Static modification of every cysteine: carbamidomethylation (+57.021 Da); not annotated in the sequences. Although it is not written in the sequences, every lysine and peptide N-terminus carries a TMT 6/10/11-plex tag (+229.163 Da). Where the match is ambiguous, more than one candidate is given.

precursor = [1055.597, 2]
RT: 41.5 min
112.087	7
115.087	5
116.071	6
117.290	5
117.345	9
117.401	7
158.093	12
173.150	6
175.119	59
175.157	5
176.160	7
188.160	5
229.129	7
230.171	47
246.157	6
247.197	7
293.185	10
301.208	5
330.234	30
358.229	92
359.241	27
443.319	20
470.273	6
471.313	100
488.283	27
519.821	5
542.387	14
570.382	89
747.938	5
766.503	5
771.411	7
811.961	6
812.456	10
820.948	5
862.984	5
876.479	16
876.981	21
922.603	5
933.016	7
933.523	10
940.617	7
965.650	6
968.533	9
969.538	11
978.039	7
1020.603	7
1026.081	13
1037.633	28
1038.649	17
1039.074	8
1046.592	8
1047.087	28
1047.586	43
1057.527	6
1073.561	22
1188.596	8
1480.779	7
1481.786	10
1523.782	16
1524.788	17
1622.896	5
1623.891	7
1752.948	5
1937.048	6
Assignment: QLVPVRDQSLQEELAR - near certain
Mods: only the fixed ones | Backbone bonds with an ion: 10 of 15 | Observed mass: 2109.179 Da
Matched peaks:
112.09  immonium R-NH3
158.09  y1-NH3
175.12  y1
229.13  y2-NH3
230.17  cleaved tag
246.16  y2
330.23  a1
358.23  b1
359.24  y3
443.32  a2
470.27  y4-H2O
471.31  b2
488.28  y4
542.39  a3
570.38  b3
766.50  b5
811.96  b12^2+
812.46  b12^2+ isotope
876.48  b13^2+
876.98  y15^2+
922.60  b6
933.02  b14^2+
933.52  b14^2+ isotope
968.53  b15^2+
1020.60  b7-NH3
1037.63  b7
1046.59  parent-H2O^2+
1047.09  parent-NH3^2+
1047.59  parent-NH3^2+ isotope
1073.56  y9
1188.60  y10
1523.78  y13-NH3
1524.79  y13-NH3 isotope
1622.90  b12
1623.89  b12 isotope
1752.95  y15

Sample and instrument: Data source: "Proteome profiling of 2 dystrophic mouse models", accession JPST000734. Organism of origin: Mus musculus. Experimental condition: strain: C57BL/6 background; material: tibialis anterior muscle; health: mixed: healthy and Duchenne muscular dystrophy models; time: 16 weeks of age; multiplexed genotypes: wild type, mdx, mdx52 (3 mice each); fraction: IEF fraction 63. Digest: trypsin. Fragment spectra were generated by HCD and measured on Q Exactive.